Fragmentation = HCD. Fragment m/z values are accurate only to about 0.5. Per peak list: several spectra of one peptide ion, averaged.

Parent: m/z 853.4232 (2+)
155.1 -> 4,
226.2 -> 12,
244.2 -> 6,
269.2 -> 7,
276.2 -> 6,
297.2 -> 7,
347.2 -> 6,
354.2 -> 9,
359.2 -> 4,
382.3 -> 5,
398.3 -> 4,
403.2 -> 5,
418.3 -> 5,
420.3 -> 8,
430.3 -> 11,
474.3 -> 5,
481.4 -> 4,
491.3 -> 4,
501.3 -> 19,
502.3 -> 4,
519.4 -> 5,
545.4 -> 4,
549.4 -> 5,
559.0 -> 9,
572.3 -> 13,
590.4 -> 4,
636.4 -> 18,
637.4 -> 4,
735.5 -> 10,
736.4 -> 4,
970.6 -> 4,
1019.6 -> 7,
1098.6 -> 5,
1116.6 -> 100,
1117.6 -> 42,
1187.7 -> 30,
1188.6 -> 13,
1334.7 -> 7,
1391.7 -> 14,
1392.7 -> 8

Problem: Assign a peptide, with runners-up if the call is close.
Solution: {"AATAGFAPGNIVSESGEK": "99%"}

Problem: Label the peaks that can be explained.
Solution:
226.2	b(3)-H2O
244.2	b(3)
276.2	y(2)
297.2	b(4)-H2O
354.2	b(5)-H2O
403.2	y(4)-NH3
420.3	y(4)
491.3	a(6)
501.3	b(6)-H2O
519.4	b(6)
549.4	y(5)
559.0	y(11)^2
572.3	b(7)-H2O
590.4	b(7)
636.4	y(6)
637.4	y(6) isotope
735.5	y(7)
736.4	y(7) isotope
1019.6	y(10)
1098.6	y(11)-H2O
1116.6	y(11)
1117.6	y(11) isotope
1187.7	y(12)
1188.6	y(12) isotope
1334.7	y(13)
1391.7	y(14)
1392.7	y(14) isotope

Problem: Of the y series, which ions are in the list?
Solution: y2, y4, y5, y6, y7, y10, y11, y12, y13 and y14.

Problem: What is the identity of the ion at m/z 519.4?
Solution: You are looking at b(6) at m/z 519.4, which corresponds to the first 6 residues (AATAGF), charge 1+.

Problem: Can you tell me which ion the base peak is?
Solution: The m/z 1116.6 peak is y(11), meaning the last 11 residues (PGNIVSESGEK), charge 1+.